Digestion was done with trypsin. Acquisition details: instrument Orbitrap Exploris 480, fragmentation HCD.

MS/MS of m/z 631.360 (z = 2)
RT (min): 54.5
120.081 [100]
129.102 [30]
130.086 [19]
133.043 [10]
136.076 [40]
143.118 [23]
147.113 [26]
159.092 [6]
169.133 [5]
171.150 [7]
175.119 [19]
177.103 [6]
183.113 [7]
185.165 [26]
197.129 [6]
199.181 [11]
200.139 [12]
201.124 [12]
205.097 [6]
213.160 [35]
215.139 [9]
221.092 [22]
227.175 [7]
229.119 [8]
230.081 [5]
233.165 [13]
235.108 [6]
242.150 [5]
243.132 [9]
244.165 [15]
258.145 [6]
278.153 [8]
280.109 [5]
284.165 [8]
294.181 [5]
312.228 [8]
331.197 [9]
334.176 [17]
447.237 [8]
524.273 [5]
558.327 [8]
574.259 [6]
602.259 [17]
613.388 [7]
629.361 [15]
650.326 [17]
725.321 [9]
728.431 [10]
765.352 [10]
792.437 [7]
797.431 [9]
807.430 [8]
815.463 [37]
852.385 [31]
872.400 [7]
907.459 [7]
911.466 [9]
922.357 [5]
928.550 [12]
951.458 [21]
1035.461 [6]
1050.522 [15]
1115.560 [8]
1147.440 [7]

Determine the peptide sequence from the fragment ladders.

In neutral form, the 2+ precursor at m/z 631.360 has a mass of 1260.705 Da.

Reading the y ions from the C-terminus, with water plus a proton (19.018) as the start:
y1 147.113: +128.095 = K
y2 244.165: +97.052 = P
y3 331.197: +87.032 = S
y? 558.327: +227.130 = a gap that may be A + R, or L/I + N, or Q + V (this step gives no order)
y? 629.361: +71.034 = A
y? 728.431: +99.070 = V
y? 815.463: +87.032 = S
y? 928.550: +113.087 = L/I
Gap between the last y ion and the whole peptide (MH+): 333.16 = a gap that may be F + W (this step gives no order)

b ladder, read from the N-terminal end, beginning with a proton (1.007):
b2 221.092: +220.085 = a gap that may be G + Y (this step gives no order)
b3 334.176: +113.084 = L/I

Partial sequence: [gap 220.085]LLSVA[gap 227.130]SPK. Mass does not tell L from I, so L stands for either.

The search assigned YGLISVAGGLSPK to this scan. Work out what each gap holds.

The gap of 220.085 is YG, calculated 220.085.
The gap of 227.130 is GGL, calculated 227.127.
Whole peptide: calculated 1260.708 Da, measured 1260.705.

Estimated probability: 0.99
Annotated peaks: {"129.10": "y1-H2O", "130.09": "y1-NH3", "136.08": "Imm-Y", "147.11": "y1", "221.09": "b2", "244.17": "y2", "258.15": "internal-SVA", "331.20": "y3", "334.18": "b3", "558.33": "y6", "629.36": "y7", "728.43": "y8", "815.46": "y9", "928.55": "y10"}